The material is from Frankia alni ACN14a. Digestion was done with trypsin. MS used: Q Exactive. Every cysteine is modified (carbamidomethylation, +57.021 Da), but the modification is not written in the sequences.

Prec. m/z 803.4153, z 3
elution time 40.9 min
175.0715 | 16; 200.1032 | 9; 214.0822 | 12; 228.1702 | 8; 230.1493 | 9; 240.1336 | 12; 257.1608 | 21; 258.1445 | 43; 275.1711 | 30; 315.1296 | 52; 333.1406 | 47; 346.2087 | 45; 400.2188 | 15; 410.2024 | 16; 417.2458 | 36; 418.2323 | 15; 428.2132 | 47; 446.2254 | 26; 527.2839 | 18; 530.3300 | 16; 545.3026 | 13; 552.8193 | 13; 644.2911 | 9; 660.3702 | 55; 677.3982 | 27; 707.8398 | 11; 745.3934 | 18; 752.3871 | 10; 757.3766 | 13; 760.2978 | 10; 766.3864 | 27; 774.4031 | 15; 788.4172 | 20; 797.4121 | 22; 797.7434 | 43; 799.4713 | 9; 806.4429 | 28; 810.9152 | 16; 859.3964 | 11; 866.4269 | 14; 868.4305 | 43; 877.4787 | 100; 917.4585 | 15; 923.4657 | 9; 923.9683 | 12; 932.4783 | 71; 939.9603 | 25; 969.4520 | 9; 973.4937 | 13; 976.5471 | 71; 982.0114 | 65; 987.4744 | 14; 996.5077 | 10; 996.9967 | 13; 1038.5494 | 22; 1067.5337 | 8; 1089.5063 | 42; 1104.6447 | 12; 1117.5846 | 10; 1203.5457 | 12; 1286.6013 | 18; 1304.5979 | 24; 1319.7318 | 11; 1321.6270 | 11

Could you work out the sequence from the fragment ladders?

The neutral mass is 2407.224 Da for the 3+ precursor at m/z 803.4153.

Reading the y ions from the C-terminus, with water plus a proton (19.018) as the start:
y2 275.1711: +256.1533 = a gap consistent with K + Q
y3 346.2087: +71.0376 = A
y4 417.2458: +71.0371 = A
y5 530.3300: +113.0842 = L/I
y6 677.3982: +147.0682 = F
y7 806.4429: +129.0447 = E
y8 877.4787: +71.0358 = A
y9 976.5471: +99.0684 = V
y10 1104.6447: +128.0976 = K
y? 1319.7318: +215.0871 = a gap consistent with N + T, or Q + S
What is left from the last y ion to MH+: 1088.50 = unidentified residues

With a proton (1.007) as the starting point, the b ladder from the N-terminus reads:
b2 175.0715: +174.0642 = tentatively S + S
b4 333.1406: +158.0691 = a gap consistent with A + S, or G + T
b5 446.2254: +113.0848 = L/I
b? 788.4172: +342.1918 = a gap consistent with R + W
b? 917.4585: +129.0413 = E
b? 1089.5063: +172.0478 = a gap consistent with D + G
b? 1203.5457: +114.0394 = tentatively N, or G + G
b? 1304.5979: +101.0522 = T

Sequence with mass gaps: [174.0642][158.0691]L[342.1918]E[172.0478][114.0394]TKVAEFLAA[256.1533]. Leu and Ile weigh the same, so both are written L.

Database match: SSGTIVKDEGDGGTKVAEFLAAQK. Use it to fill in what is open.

174.0642 Da is SS, whose residues add up to 174.064.
158.0691 Da is GT, whose residues add up to 158.069.
342.1918 Da is VKD, whose residues add up to 342.190.
172.0478 Da is GD, whose residues add up to 172.048.
114.0394 Da is GG, whose residues add up to 114.043.
256.1533 Da is QK, whose residues add up to 256.154.
The whole peptide comes to 2407.223 Da, against 2407.224 measured.

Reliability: very high
Fragment assignments: y8+ (877.4787) | y18++ (932.4783) | y9+ (976.5471) | y19++ (982.0114) | y13++ (660.3702) | b4-H2O+ (315.1296) | b5-H2O+ (428.2132) | b4+ (333.1406) | y3+ (346.2087) | precursor-NH3+++ (797.7434) | y2-NH3+ (258.1445) | y17++ (868.4305) | b11+ (1089.5063) | y4+ (417.2458) | y2+ (275.1711) | y7+ (806.4429) | y6+ (677.3982) | b16++ (766.3864) | b5+ (446.2254) | b19++ (939.9603) | b14+ (1304.5979) | precursor-H2O+++ (797.4121) | y20++ (1038.5494) | y2-H2O+ (257.1608) | b8+ (788.4172) | y22+++ (745.3934) | b6-H2O+ (527.2839) | y16++ (810.9152) | b2+ (175.0715) | y5+ (530.3300) | a5+ (418.2323) | y23+++ (774.4031) | y4-NH3+ (400.2188) | b9+ (917.4585) | b18++ (866.4269) | y19-NH3++ (973.4937) | b16-H2O++ (757.3766) | y10++ (552.8193) | y10+ (1104.6447) | b13+ (1203.5457) | b3-H2O+ (214.0822) | y18-NH3++ (923.9683) | b15-H2O++ (707.8398) | y13+ (1319.7318) | b20++ (996.5077) | y22++ (1117.5846) | y18-H2O++ (923.4657) | internal TK (230.1493) | internal AQ (200.1032) | b14-NH3++ (644.2911) | b22++ (1067.5337) | internal VK (228.1702)